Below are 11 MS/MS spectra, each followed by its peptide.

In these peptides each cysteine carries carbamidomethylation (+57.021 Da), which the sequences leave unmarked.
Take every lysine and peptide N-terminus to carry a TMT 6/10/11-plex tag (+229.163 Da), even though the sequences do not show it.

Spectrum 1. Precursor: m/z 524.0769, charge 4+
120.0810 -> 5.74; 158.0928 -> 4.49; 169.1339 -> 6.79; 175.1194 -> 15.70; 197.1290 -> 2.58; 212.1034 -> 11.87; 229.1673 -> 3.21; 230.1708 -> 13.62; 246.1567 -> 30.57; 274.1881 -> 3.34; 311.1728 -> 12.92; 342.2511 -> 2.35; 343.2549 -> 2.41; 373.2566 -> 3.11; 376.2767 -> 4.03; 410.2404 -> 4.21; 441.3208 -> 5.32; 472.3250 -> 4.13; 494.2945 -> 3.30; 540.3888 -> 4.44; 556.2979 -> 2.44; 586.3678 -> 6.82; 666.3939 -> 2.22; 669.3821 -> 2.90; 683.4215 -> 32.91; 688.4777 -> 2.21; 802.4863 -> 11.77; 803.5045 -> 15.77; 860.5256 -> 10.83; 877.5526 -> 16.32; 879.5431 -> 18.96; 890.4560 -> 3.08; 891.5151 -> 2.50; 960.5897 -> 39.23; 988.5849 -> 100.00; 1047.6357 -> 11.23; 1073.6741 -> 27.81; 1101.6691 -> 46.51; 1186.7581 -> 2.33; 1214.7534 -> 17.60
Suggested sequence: TKDGQILPVPNVVVR
How sure: almost certain, 99%
Could also be: nothing close
Modifications: only the fixed ones
Mass error: +0.5 ppm
Residues whose order the peaks leave open: T1-K2, P8-V9
Peak identities:
158.0928,y1-NH3
169.1339,internal PV-CO
175.1194,y1
197.1290,internal PV
212.1034,internal PN
230.1708,whole tag
274.1881,y2
311.1728,internal VPN
373.2566,y3
410.2404,internal VPNV
472.3250,y4
586.3678,y5
666.3939,y6-NH3
683.4215,y6
688.4777,b2
802.4863,b11-H2O++
803.5045,b3
860.5256,b4
879.5431,y8
960.5897,a5
988.5849,b5
1073.6741,a6
1101.6691,b6
1186.7581,a7
1214.7534,b7

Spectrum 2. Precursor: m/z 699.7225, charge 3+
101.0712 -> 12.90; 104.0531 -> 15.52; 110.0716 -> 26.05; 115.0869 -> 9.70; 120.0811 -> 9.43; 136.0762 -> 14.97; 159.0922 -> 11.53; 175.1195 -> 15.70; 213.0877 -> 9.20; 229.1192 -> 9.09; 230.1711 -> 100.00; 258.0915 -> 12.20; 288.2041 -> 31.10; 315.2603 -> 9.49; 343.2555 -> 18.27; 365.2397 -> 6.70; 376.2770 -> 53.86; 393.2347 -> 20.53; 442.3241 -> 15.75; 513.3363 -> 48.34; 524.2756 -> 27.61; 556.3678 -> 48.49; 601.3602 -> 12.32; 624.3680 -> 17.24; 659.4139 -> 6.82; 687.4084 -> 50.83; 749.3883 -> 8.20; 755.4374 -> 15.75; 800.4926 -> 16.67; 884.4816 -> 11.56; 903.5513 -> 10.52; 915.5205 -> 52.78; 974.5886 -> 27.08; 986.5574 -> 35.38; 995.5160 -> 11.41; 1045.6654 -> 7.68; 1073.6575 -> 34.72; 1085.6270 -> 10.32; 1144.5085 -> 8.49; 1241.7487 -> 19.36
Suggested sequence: LVNMLDAVQENQHK
How sure: almost certain, 99%
Could also be: nothing close
Modifications: only the fixed ones
Mass error: +0.1 ppm
Residues whose order the peaks leave open: N11-Q12
Peak identities:
101.0712,imm. Q
104.0531,imm. M
110.0716,imm. H
229.1192,internal LD
230.1711,whole tag
315.2603,a1
343.2555,b1
376.2770,y1
442.3241,b2
513.3363,y2
556.3678,b3
624.3680,y3-NH3
659.4139,a4
687.4084,b4
755.4374,y4
800.4926,b5
884.4816,y5
915.5205,b6
986.5574,b7
995.5160,y6-NH3
1085.6270,b8

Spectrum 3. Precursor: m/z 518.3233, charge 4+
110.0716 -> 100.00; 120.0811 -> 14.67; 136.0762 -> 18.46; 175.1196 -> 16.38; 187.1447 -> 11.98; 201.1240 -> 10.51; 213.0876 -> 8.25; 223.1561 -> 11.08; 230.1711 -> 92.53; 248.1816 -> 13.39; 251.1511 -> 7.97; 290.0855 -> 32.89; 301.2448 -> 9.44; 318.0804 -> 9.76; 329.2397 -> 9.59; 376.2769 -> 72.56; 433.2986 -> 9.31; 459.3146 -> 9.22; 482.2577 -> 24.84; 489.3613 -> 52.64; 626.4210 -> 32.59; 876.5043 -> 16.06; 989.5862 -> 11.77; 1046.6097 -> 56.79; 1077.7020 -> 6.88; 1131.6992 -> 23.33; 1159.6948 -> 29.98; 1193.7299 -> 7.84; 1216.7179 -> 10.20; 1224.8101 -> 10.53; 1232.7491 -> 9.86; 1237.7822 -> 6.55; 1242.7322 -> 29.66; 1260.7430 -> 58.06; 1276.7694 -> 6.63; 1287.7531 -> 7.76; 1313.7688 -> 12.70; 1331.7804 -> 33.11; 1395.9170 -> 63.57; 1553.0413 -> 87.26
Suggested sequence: CKELGITALHIK
How sure: almost certain, 99%
Could also be: nothing close
Modifications: only the fixed ones
Mass error: +0.1 ppm
Residues whose order the peaks leave open: C1-E3
Peak identities:
110.0716,imm. H
223.1561,internal LH-CO
230.1711,whole tag
251.1511,internal LH
376.2769,y1
489.3613,y2
626.4210,y3
876.5043,b3
989.5862,b4
1046.6097,b5
1131.6992,a6
1159.6948,b6
1232.7491,a7
1242.7322,b7-H2O
1260.7430,b7
1313.7688,b8-H2O
1331.7804,b8

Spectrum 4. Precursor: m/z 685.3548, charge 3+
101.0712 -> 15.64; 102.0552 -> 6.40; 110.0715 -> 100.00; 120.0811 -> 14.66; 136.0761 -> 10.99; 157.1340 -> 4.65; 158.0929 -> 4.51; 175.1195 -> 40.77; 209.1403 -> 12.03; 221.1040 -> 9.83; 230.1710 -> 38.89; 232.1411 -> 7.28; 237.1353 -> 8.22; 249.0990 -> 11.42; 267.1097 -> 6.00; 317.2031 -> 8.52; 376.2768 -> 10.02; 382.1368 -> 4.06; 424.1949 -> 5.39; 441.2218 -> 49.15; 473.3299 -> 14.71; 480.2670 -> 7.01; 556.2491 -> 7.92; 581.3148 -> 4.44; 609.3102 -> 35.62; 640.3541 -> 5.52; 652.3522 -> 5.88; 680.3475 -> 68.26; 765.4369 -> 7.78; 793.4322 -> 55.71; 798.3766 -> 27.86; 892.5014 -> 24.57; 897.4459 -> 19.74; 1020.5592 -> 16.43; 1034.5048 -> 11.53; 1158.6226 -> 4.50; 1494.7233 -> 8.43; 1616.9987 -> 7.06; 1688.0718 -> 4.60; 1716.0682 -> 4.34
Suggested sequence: SYEALVQHVIEDHER
How sure: almost certain, 99%
Could also be: nothing close
Modifications: only the fixed ones
Mass error: -0.3 ppm
Residues whose order the peaks leave open: I10-E11, H13-E14
Peak identities:
101.0712,imm. Q
102.0552,imm. E
110.0715,imm. H
136.0761,imm. Y
158.0929,y1-NH3
175.1195,y1
209.1403,internal HV-CO
230.1710,whole tag
237.1353,internal HV
249.0990,internal HE-H2O
267.1097,internal HE
317.2031,b1
382.1368,internal EDH
424.1949,y3-NH3
441.2218,y3
480.2670,b2
556.2491,y4
581.3148,a3
609.3102,b3
652.3522,a4
680.3475,b4
765.4369,a5
793.4322,b5
798.3766,y6
892.5014,b6
897.4459,y7
1020.5592,b7
1034.5048,y8

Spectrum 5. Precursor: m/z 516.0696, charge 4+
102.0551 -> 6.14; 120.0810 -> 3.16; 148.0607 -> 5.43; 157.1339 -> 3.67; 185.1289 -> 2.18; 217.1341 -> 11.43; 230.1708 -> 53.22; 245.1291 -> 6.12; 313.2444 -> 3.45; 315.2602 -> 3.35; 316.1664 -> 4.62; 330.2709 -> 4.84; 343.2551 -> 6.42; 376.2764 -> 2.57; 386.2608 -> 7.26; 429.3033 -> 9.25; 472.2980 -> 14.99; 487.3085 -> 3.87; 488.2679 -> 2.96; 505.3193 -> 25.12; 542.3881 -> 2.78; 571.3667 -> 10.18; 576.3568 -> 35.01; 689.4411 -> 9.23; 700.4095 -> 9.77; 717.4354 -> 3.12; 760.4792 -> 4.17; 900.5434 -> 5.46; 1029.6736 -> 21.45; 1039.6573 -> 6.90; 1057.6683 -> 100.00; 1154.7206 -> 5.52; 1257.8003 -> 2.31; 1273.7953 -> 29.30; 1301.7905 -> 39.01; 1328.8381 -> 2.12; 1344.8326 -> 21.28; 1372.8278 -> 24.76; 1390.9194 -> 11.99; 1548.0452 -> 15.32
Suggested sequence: IEVEKPFAIAKE
How sure: almost certain, 99%
Could also be: nothing close
Modifications: only the fixed ones
Mass error: +0.1 ppm
Residues whose order the peaks leave open: none
Peak identities:
102.0551,imm. E
120.0810,imm. F
148.0607,y1
157.1339,internal AI-CO
185.1289,internal AI
217.1341,internal PF-CO
230.1708,whole tag
245.1291,internal PF
315.2602,a1
316.1664,internal PFA
343.2551,b1
429.3033,internal AK
472.2980,b2
487.3085,y2-H2O
505.3193,y2
542.3881,internal IAK
571.3667,b3
576.3568,y3
689.4411,y4
700.4095,b4
760.4792,y5
1029.6736,a5
1039.6573,b5-H2O
1057.6683,b5
1154.7206,b6
1273.7953,a7
1301.7905,b7
1344.8326,y8-NH3
1372.8278,b8

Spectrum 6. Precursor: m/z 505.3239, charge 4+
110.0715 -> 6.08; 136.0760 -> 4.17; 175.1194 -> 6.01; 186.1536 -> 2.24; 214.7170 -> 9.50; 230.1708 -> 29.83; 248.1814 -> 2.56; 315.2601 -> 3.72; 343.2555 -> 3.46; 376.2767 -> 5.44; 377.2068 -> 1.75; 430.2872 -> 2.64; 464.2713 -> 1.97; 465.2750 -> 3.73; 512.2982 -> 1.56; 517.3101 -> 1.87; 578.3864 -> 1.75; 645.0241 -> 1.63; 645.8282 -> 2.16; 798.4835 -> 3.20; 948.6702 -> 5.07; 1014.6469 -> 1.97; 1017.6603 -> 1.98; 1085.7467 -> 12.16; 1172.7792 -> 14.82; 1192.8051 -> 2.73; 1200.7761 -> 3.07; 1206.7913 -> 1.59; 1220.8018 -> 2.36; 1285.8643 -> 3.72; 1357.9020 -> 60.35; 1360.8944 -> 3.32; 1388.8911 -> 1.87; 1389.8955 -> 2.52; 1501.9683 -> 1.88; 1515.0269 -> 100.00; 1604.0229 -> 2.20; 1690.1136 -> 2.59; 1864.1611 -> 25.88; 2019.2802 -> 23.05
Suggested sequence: FKKEPALTAVAR
How sure: highly likely, 90%
Could also be: nothing close
Modifications: only the fixed ones
Mass error: +0.4 ppm
Residues whose order the peaks leave open: F1-K3, P5-A6, T8-A11
Peak identities:
175.1194,y1
230.1708,whole tag
464.2713,y9++
517.3101,y5
798.4835,y8
1192.8051,a4
1220.8018,b4
1360.8944,a6
1388.8911,b6
1389.8955,b6 isotope
1501.9683,b7

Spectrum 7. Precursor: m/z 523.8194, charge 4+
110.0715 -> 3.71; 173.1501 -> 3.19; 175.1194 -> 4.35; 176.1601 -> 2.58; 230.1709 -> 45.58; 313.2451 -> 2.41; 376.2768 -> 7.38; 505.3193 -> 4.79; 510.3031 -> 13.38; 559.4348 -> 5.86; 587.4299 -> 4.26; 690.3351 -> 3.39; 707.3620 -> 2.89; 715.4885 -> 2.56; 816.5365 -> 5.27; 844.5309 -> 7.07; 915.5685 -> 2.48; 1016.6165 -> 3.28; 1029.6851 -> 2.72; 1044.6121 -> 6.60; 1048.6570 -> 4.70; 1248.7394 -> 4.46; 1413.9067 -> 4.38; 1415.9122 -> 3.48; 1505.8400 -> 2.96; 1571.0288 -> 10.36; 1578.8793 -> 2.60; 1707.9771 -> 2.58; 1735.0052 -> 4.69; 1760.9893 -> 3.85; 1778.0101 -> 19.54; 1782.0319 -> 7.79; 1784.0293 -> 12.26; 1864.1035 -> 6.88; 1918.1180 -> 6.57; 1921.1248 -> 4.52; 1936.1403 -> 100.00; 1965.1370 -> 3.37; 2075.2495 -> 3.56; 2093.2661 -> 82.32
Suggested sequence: KQEAEWKEK
How sure: highly likely, 90%
Could also be: nothing close
Modifications: only the fixed ones
Mass error: -0.7 ppm
Residues whose order the peaks leave open: W6-K7
Peak identities:
230.1709,whole tag
376.2768,y1
505.3193,y2
559.4348,a1
587.4299,b1
715.4885,b2
816.5365,a3
844.5309,b3
915.5685,b4
1016.6165,a5
1044.6121,b5
1048.6570,y4
1248.7394,y6
1505.8400,y8

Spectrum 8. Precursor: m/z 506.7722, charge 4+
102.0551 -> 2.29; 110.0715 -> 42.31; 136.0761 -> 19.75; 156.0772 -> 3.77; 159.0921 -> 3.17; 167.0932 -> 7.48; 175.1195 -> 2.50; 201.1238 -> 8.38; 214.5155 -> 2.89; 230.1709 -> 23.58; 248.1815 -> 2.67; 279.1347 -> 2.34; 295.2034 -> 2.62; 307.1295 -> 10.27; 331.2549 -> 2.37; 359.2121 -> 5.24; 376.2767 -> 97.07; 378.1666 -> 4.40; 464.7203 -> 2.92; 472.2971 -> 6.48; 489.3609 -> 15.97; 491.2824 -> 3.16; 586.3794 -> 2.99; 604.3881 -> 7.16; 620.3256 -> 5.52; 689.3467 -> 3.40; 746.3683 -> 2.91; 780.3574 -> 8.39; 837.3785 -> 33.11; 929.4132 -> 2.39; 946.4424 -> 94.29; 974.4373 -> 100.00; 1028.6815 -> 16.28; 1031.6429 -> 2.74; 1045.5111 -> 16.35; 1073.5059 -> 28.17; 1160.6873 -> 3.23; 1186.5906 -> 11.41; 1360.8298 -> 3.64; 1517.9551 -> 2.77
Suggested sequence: FNECGHVLYADIK
How sure: almost certain, 99%
Could also be: nothing close
Modifications: only the fixed ones
Mass error: -0.3 ppm
Residues whose order the peaks leave open: F1-N2, Y9-A10
Peak identities:
102.0551,imm. E
110.0715,imm. H
136.0761,imm. Y
230.1709,whole tag
376.2767,y1
489.3609,y2
491.2824,b2
586.3794,y3-H2O
604.3881,y3
620.3256,b3
780.3574,b4
837.3785,b5
946.4424,a6
974.4373,b6
1045.5111,a7
1073.5059,b7
1186.5906,b8

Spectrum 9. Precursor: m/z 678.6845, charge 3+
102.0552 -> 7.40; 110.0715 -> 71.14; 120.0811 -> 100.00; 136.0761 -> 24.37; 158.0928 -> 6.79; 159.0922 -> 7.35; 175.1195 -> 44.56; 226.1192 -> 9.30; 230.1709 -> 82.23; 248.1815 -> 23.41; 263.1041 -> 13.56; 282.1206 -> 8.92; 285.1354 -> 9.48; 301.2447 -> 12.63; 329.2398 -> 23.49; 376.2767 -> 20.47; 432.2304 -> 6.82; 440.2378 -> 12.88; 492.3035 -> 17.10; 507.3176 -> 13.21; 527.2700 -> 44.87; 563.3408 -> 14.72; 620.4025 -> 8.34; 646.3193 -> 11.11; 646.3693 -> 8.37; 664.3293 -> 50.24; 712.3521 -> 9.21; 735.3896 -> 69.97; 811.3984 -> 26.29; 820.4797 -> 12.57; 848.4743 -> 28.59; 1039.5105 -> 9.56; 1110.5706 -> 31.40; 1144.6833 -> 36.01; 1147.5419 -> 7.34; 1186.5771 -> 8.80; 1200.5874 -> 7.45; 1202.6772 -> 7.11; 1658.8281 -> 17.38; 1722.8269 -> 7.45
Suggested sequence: VYADGIFDLFHSGHAR
How sure: almost certain, 99%
Could also be: nothing close
Modifications: only the fixed ones
Mass error: -0.3 ppm
Residues whose order the peaks leave open: D4-G5, G13-A15
Peak identities:
110.0715,imm. H
120.0811,imm. F
136.0761,imm. Y
158.0928,y1-NH3
175.1195,y1
230.1709,whole tag
263.1041,internal FD
282.1206,internal HSG
285.1354,internal FH
301.2447,a1
329.2398,b1
440.2378,y4
492.3035,b2
527.2700,y5
563.3408,b3
646.3193,y6-H2O
664.3293,y6
735.3896,b5
811.3984,y7
820.4797,a6
848.4743,b6
1039.5105,y9
1110.5706,b8
1186.5771,y10

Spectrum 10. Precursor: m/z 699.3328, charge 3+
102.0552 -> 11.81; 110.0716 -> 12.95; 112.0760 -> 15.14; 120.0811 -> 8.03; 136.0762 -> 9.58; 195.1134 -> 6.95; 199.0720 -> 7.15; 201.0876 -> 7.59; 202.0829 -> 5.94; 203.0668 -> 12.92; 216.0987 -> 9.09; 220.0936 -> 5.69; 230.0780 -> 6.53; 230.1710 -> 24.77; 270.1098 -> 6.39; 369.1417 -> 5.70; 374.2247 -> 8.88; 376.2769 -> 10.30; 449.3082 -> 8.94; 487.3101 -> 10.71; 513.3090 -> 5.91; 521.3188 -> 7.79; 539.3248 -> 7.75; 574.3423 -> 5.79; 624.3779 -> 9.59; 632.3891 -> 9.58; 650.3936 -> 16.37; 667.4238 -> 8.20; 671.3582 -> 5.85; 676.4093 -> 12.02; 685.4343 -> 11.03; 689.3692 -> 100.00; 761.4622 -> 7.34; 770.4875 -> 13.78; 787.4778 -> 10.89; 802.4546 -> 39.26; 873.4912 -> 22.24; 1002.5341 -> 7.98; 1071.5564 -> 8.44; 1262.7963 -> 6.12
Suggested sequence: SGLSDLAESLTNDNETNS
How sure: highly likely, 90%
Could also be: nothing close
Modifications: only the fixed ones
Mass error: +0.5 ppm
Residues whose order the peaks leave open: S1-G2, S9-T16, N17-S18
Peak identities:
102.0552,imm. E
201.0876,internal AE
202.0829,y2-H2O
203.0668,y2-NH3
216.0987,internal TN
220.0936,y2
230.0780,internal ND
230.1710,whole tag
374.2247,b2
487.3101,b3
574.3423,b4
671.3582,b5-H2O
689.3692,b5
802.4546,b6
873.4912,b7
1002.5341,b8
1071.5564,b9-H2O

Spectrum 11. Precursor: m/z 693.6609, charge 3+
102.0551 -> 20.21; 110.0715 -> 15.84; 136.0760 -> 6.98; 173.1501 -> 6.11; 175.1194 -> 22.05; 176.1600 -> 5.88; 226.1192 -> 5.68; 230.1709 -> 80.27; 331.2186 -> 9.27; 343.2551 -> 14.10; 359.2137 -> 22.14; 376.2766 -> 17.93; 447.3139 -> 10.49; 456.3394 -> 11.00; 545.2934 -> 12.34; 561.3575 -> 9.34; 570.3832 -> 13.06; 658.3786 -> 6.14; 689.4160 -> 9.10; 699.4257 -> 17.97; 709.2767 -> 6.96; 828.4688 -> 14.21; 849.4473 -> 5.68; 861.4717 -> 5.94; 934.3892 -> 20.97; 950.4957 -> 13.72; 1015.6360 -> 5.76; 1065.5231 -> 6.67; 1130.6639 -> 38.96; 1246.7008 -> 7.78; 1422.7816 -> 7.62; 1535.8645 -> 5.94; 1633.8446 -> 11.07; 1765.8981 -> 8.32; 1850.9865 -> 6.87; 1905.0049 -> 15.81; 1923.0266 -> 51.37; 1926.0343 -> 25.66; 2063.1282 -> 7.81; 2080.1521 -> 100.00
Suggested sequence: ILNEEETSPQCQMDR
How sure: almost certain, 99%
Could also be: nothing close
Modifications: only the fixed ones
Mass error: -0.1 ppm
Residues whose order the peaks leave open: E6-S8, P9-Q10, C11-D14
Peak identities:
102.0551,imm. E
175.1194,y1
230.1709,whole tag
343.2551,b1
456.3394,b2
570.3832,b3
699.4257,b4
709.2767,y5
828.4688,b5
934.3892,y7

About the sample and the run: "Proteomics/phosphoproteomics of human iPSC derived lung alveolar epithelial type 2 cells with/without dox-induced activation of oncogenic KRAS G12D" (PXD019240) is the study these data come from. Sample origin: Homo sapiens. The proteins underwent trypsin digestion. Acquisition instrument: Q Exactive HF-X. The software merged each recognised isotope cluster into one peak at charge 1.